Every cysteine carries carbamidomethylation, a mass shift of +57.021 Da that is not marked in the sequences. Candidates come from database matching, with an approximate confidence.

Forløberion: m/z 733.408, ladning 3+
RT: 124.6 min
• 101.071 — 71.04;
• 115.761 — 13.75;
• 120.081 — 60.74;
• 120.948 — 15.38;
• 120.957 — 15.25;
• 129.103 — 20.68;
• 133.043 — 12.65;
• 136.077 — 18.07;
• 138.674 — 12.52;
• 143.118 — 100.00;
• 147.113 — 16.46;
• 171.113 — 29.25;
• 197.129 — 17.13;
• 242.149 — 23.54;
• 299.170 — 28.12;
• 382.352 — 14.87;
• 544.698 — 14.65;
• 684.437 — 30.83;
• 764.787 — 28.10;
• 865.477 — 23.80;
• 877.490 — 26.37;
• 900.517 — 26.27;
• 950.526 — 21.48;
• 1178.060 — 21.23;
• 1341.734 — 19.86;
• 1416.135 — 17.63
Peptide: GIQGLLQFIQEASEPVNVKK
Match confidence: fairly confident
Mods: none
Calculated mass: 2197.2107 Da
Intensity explained: 70%
Bonds covered: 7 of 19
Stretches of unproven order: G1-I2, G4-L5, L6-F8, I9-A12, S13-E14, P15-K19
Assignments:
• 101.071 — 71.04 "imm(Q)";
• 115.761 — 13.75 "?";
• 120.081 — 60.74 "imm(F)";
• 120.948 — 15.38 "?";
• 120.957 — 15.25 "?";
• 129.103 — 20.68 "y1-18";
• 133.043 — 12.65 "?";
• 136.077 — 18.07 "?";
• 138.674 — 12.52 "?";
• 143.118 — 100.00 "a2";
• 147.113 — 16.46 "y1";
• 171.113 — 29.25 "b2";
• 197.129 — 17.13 "int. PV";
• 242.149 — 23.54 "int. IQ";
• 299.170 — 28.12 "b3";
• 382.352 — 14.87 "?";
• 544.698 — 14.65 "?";
• 684.437 — 30.83 "y6";
• 764.787 — 28.10 "?";
• 865.477 — 23.80 "y15^2";
• 877.490 — 26.37 "?";
• 900.517 — 26.27 "y8";
• 950.526 — 21.48 "y17^2";
• 1178.060 — 21.23 "?";
• 1341.734 — 19.86 "y12";
• 1416.135 — 17.63 "?"

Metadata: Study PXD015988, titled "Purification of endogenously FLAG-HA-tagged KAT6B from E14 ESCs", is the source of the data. The specimen is from Mus musculus. Sample conditions: strain: E14 embryonic stem cells; material: nuclear extract; genotype: endogenous N-terminal FLAG-HA-tagged Kat6b; treatment: FLAG affinity purification, bait KAT6B; extract: anti-FLAG pull-down eluate, in-gel trypsin digest. Digestion protease: trypsin. Mass spectrometer Orbitrap Fusion Lumos, fragmentation HCD.